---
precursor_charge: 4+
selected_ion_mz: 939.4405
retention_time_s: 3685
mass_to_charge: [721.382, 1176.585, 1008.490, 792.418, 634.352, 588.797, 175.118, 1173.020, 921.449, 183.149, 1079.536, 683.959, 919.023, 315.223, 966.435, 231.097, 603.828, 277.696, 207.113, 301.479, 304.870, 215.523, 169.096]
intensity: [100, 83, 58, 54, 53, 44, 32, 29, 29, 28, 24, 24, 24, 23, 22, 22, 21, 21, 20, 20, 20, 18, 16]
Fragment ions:
175.118	y1 +R
634.352	y6
721.382	y7 +S
792.418	y8 +A
921.449	y9 +E
1008.490	y10 +S
1079.536	y11 +A
1176.585	y12 +P
588.797	y12^2
207.113	a2
169.096	int(AP)
Best candidate: FSPISADATHFSSNNSGTDKNISEAPASEASSTVTAR
Probability correct: 60%
Close rivals: other (40%)
Measured neutral mass: 3753.733 Da

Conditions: The sample material stems from Homo sapiens. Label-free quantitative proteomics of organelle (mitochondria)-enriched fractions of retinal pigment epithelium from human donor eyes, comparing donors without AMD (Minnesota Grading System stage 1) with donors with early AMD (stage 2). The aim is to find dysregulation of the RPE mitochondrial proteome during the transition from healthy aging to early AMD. The sample: material: retinal pigment epithelium, organelle-enriched fraction; clinical group: early AMD (Minnesota Grading System stage 2). Proteolysis: trypsin. Source instrument: Orbitrap Fusion Lumos.